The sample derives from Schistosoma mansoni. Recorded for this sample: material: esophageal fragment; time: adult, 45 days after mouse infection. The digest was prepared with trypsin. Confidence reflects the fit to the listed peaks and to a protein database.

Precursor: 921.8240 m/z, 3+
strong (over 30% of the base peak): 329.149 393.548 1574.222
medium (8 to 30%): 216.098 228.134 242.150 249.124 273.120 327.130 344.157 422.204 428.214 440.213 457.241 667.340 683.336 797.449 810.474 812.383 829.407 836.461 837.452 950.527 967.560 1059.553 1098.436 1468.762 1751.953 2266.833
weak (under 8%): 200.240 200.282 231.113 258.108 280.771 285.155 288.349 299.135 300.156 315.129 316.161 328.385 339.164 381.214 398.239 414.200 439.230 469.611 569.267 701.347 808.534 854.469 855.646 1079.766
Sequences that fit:
1. TNGALINLGILADQVIQESNKLEFY (90%)
Modified residues: none
Calculated monoisotopic mass: 2762.4491 Da
Mass error: +0.4 ppm
Matched intensity: 46%
Bond coverage: 8 of 24
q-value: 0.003
Order not fixed by the main ion series: T1-N2, I6-L8, L11-E23, F24-Y25
Assigned peaks:
329.149  y2
216.098  b2
273.120  b3
344.157  b4
457.241  b5
797.449  b8
854.469  b9
967.560  b10
327.130  b4-NH3
439.230  b5-H2O
440.213  b5-NH3
667.340  b7-NH3
836.461  b9-H2O
837.452  b9-NH3
950.527  b10-NH3
316.161  a4
242.150  int GAL
285.155  int NLG
300.156  int LAD
315.129  int ADQ
398.239  int INLG
414.200  int ADQV
428.214  int LADQ